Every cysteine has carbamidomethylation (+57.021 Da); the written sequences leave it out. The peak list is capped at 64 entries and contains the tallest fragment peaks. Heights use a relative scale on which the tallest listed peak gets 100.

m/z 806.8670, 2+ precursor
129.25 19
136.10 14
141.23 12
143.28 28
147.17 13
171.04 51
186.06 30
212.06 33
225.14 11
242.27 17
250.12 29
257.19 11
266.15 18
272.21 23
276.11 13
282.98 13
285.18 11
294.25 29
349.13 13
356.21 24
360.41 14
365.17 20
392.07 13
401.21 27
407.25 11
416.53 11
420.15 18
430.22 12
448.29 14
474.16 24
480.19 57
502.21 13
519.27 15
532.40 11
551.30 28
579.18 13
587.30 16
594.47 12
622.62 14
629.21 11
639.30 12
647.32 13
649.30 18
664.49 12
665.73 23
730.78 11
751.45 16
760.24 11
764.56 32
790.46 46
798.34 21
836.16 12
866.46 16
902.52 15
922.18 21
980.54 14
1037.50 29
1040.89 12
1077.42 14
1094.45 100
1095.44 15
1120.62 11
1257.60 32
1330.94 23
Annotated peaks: 147.17 y1 +K, 294.25 y2 +F, 365.17 y3 +A, 480.19 y4 +N[+0.9840], 551.30 y5 +A, 751.45 y7 +EA, 866.46 y8 +D, 980.54 y9 +N, 1037.50 y10 +G, 1094.45 y11 +G, 1257.60 y12 +Y, 629.21 y12²⁺, 171.04 b2 +VA, 242.27 b3 +A, 356.21 b4 +N, 519.27 b5 +Y, 276.11 y2-H2O, 1077.42 y11-NH3, 502.21 b5-NH3, 143.28 a2, 136.10 Imm-Y, 1095.44 y11 13C
Candidate peptides:
1. VAANYGGNDEAAN[+0.9840]AFK [98%]
Mods: deamidation on N13
Formula: C69H101N19O26
Theoretical neutral mass: 1611.7165 Da
Precursor mass error: +1.8 ppm
Share of listed intensity explained: 44%
Bond coverage: 13 of 15
Residues whose order the peaks leave open: V1-A2, E10-A11

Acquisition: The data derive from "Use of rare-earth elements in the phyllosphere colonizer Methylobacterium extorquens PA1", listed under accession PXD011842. The analysed material came from Methylorubrum extorquens PA1. Sample conditions: strain: PA1; material: bacterial cells. Proteolytic enzyme: trypsin. For these measurements the instrument was Orbitrap Fusion and fragmentation was done by HCD. The fragment scans are low resolution (about ±0.5 m/z).